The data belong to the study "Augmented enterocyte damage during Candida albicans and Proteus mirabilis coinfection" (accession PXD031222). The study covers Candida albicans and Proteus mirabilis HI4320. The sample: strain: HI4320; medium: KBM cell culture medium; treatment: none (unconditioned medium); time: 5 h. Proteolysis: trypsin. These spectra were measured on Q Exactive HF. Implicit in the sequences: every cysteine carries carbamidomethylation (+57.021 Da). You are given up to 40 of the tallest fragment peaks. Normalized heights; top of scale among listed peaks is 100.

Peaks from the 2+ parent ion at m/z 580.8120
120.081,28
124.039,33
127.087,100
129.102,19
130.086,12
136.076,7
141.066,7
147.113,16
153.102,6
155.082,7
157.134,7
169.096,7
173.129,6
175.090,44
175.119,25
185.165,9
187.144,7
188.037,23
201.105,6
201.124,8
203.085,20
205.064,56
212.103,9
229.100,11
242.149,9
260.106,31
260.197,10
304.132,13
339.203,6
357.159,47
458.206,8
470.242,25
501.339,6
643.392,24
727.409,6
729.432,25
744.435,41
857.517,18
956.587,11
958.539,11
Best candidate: AMGATPMQIIK - 0.99
Modifications: none
Elemental formula: C50H89N13O14S2
Theoretical neutral mass: 1159.6093 Da
Precursor mass error: +0.1 ppm
Intensity explained: 36%
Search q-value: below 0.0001
From protein: D-methionine transport system permease protein MetI (metI, B4F245)
Residues: 125-135
Order taken from the database: A1-M2, A4-T5, P6-M7, Q8-I9
Fragment matches:
ion	m/z
y1 +K	147.113
y2 +I	260.197
y4 +QI	501.339
y6 +PM	729.432
y9 +GAT	958.539
b2 +AM	203.085
b3 +G	260.106
y1-H2O	129.102
y1-NH3	130.086
a2	175.090
internal PMQ	357.159
internal TPMQ	458.206
internal PMQI	470.242